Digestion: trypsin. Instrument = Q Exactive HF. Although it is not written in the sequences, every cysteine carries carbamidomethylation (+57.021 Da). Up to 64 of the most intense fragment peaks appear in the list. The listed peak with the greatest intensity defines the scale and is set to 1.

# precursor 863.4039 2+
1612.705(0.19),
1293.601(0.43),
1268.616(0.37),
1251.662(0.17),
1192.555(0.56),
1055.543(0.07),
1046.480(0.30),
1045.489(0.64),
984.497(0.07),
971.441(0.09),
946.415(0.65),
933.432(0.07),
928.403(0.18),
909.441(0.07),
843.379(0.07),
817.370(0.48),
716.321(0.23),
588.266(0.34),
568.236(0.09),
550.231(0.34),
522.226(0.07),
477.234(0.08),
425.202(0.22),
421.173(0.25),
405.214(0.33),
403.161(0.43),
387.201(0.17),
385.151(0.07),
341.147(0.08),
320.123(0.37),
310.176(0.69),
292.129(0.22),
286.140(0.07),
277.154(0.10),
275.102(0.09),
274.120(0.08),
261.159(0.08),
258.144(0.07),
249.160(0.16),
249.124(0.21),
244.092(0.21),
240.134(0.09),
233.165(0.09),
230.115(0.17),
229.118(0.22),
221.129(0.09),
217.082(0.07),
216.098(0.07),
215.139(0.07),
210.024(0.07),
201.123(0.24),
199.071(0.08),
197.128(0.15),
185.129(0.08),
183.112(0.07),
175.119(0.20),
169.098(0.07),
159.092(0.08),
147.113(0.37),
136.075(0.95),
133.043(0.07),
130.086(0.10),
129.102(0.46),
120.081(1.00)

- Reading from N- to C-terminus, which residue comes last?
  Lysine, i.e. K.

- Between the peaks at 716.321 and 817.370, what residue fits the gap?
  A gap of 101.049 fits threonine (T), residue mass 101.048.

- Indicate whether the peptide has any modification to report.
  Yes. Modification entry: deamidation on N2.

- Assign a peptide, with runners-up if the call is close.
  IN[Deamidated]GFTFVETQYDYK - 0.99

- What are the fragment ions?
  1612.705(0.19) [y13],
1293.601(0.43) [y10],
1268.616(0.37) [?],
1251.662(0.17) [?],
1192.555(0.56) [y9],
1055.543(0.07) [?],
1046.480(0.30) [?],
1045.489(0.64) [y8],
984.497(0.07) [?],
971.441(0.09) [?],
946.415(0.65) [y7],
933.432(0.07) [?],
928.403(0.18) [y7-H2O],
909.441(0.07) [b8],
843.379(0.07) [?],
817.370(0.48) [y6],
716.321(0.23) [y5],
588.266(0.34) [y4],
568.236(0.09) [?],
550.231(0.34) [?],
522.226(0.07) [?],
477.234(0.08) [int. TFVE],
425.202(0.22) [y3],
421.173(0.25) [int. N[Deamidated]GFT],
405.214(0.33) [?],
403.161(0.43) [?],
387.201(0.17) [?],
385.151(0.07) [?],
341.147(0.08) [?],
320.123(0.37) [int. N[Deamidated]GF],
310.176(0.69) [y2],
292.129(0.22) [int. QY],
286.140(0.07) [b3],
277.154(0.10) [?],
275.102(0.09) [?],
274.120(0.08) [?],
261.159(0.08) [?],
258.144(0.07) [a3],
249.160(0.16) [?],
249.124(0.21) [int. FT],
244.092(0.21) [?],
240.134(0.09) [?],
233.165(0.09) [?],
230.115(0.17) [int. TQ],
229.118(0.22) [b2],
221.129(0.09) [int. FT-CO],
217.082(0.07) [?],
216.098(0.07) [?],
215.139(0.07) [?],
210.024(0.07) [?],
201.123(0.24) [a2],
199.071(0.08) [?],
197.128(0.15) [?],
185.129(0.08) [?],
183.112(0.07) [?],
175.119(0.20) [?],
169.098(0.07) [?],
159.092(0.08) [?],
147.113(0.37) [y1],
136.075(0.95) [imm. Y],
133.043(0.07) [?],
130.086(0.10) [y1-NH3],
129.102(0.46) [y1-H2O],
120.081(1.00) [imm. F]

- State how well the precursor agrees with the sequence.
  We calculate m/z 863.4040, so the error is -0.1 ppm.

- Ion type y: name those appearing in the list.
  y1, y2, y3, y4, y5, y6, y7, y8, y9, y10 and y13.

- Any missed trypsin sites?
  The peptide contains none.